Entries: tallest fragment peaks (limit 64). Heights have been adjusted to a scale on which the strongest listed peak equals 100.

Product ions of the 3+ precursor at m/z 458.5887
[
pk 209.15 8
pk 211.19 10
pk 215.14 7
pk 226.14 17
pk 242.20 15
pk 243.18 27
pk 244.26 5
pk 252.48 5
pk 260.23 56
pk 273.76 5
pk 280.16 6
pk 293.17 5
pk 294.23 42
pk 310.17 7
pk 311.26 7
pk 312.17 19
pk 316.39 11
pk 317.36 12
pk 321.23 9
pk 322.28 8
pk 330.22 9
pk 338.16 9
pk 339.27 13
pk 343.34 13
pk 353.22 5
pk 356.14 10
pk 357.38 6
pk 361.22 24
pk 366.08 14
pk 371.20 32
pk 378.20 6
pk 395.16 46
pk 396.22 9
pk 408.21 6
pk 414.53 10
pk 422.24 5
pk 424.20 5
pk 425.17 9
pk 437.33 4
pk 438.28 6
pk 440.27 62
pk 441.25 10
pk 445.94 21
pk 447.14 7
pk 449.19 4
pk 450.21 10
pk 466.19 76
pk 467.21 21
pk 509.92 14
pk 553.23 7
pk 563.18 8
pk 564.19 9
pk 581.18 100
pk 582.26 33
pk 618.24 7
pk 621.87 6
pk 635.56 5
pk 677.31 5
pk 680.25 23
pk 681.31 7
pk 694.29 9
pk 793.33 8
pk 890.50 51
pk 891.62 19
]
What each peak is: [(338.16, "y2 +YR"), (395.16, "y3 +G"), (466.19, "y4 +A"), (581.18, "y5 +D"), (680.25, "y6 +V"), (793.33, "y7 +L"), (890.50, "y8 +P"), (356.14, "b3 +NQI"), (694.29, "b6 +KPL"), (449.19, "y4-NH3"), (563.18, "y5-H2O"), (677.31, "b6-NH3"), (215.14, "a2"), (445.94, "y8^2+ or b8-H2O^2+"), (509.92, "y9^2+ or b10-H2O^2+"), (564.19, "y5-NH3 or b5-NH3"), (396.22, "y3 M+1"), (582.26, "y5 M+1"), (681.31, "y6 M+1"), (891.62, "y8 M+1")]
Suggested sequence: NQIKPLVDAGYR
Assignment confidence: 99%
Mods: none | Mass error: -1.5 ppm | Share of listed intensity explained: 45% | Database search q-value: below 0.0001 | Protein match: AB hydrolase superfamily protein YfhM (yfhM, O31581) | Location: 44-55 | Taxon: Bacillus subtilis | Precursor neutral mass: 1372.744 Da

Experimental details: Taxonomy: Bacillus subtilis subsp. subtilis NCIB 3610 = ATCC 6051 = DSM 10. Conditions of this sample: strain: NCIB 3610; material: pellicle biofilm cells; time: 32 h. The digest was prepared with trypsin. For these spectra the fragmentation method was HCD. Fragments were measured at unit resolution, so match them within 0.5 m/z.